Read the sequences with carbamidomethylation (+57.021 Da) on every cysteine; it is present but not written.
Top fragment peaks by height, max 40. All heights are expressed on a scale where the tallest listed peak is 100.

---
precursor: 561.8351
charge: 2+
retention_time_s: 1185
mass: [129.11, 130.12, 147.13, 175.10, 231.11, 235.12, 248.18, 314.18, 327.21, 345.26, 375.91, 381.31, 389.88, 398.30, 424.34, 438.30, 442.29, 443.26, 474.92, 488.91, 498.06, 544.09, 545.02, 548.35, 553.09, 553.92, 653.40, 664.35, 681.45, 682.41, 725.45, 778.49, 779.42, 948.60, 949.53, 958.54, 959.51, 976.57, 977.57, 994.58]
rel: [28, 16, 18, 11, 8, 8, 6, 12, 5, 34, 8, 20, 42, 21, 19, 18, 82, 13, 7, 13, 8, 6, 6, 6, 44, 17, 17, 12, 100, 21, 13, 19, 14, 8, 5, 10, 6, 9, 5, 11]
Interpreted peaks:
  681.45 b6
  442.29 y4
  553.09 p-H2O^2
  389.88 b7^2
  345.26 y3
  129.11 y1-H2O
  682.41 b6 isotope
  398.30 b3
  381.31 b3-NH3
  424.34 y4-H2O
  778.49 b7
  147.13 y1
  438.30 b8^2
  653.40 a6
  443.26 y4 isotope
  488.91 b9^2 or y9-H2O^2
  725.45 y7
  664.35 b6-NH3
  994.58 y9
  958.54 b9-H2O
  976.57 b9
  498.06 y9^2
  231.11 y2-NH3
  948.60 a9
  248.18 y2
  327.21 y3-H2O
What it could be:
1. KLRPGEPPTK: 99%
Calculated mass: 1121.6557 Da
Precursor mass error: -0.0 ppm
Bond coverage: 6 of 9
Protein: DNA-directed RNA polymerase subunit beta (rpoB, P60281)

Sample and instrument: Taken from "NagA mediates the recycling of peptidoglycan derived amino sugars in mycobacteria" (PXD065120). organism=Mycolicibacterium smegmatis. The sample: material: whole cells; medium: Middlebrook 7H9; time: mid-exponential phase (OD600 0.8); genotype: wild type. Digestion was done with trypsin. What were the spectra measured on? Orbitrap Fusion. The fragment scans are low resolution (about ±0.5 m/z).